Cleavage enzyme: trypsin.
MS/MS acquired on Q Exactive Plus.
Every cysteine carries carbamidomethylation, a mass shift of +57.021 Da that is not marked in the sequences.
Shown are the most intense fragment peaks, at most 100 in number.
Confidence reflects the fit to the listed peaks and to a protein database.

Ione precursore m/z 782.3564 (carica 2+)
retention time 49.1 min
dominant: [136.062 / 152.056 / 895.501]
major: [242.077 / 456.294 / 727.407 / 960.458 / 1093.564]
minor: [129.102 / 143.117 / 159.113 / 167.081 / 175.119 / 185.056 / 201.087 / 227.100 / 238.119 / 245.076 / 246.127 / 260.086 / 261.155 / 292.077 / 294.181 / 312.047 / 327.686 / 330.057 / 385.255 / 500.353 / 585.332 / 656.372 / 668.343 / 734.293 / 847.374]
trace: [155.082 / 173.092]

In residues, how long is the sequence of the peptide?
15 amino acid residues.

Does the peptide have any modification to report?
Yes, the peptide has phosphorylation on S6.

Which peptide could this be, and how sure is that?
DSGLES[Phospho]PAAAEAPLR
Certainty: very high, 99%

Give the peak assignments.
y1	175.119
y3	385.255
y4	456.294
y5	585.332
y6	656.372
y7	727.407
y9	895.501
b3	260.086
y11-H3PO4	1093.564
b2-H2O	185.056
b3-H2O	242.077
internal AE-CO	173.092
internal AE	201.087

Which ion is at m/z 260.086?
The peak at m/z 260.086 is assigned to b3, which represents the first 3 residues (DSG), charge 1+.